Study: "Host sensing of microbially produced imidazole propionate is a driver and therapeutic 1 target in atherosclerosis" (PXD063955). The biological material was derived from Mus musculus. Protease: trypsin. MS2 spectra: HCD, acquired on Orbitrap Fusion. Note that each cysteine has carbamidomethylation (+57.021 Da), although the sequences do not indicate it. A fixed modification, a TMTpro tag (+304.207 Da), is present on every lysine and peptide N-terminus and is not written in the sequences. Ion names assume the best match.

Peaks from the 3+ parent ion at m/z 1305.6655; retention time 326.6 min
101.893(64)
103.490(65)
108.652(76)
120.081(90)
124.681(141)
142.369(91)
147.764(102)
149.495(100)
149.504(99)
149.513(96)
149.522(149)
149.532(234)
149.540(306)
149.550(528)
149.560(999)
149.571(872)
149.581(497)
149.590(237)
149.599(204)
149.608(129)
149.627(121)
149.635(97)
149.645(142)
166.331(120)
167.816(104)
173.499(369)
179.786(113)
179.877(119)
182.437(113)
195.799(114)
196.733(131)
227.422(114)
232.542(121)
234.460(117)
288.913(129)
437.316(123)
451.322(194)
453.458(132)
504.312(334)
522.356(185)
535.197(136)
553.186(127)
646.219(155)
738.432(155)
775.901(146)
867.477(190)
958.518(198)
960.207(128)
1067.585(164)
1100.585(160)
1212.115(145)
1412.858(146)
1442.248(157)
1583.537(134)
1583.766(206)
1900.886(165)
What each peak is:
y1+ +K 451.322
y2+ +A 522.356
y4+ +ES 738.432
y5+ +E 867.477
y7+ +TV 1067.585
b2+ +AQ 504.312
b6+ 958.518
imm. F 120.081
Call: AQPLEDLDGFQELFQTPAGANDSVTVEESAK, 60%
Precursor neutral mass: 3913.975 Da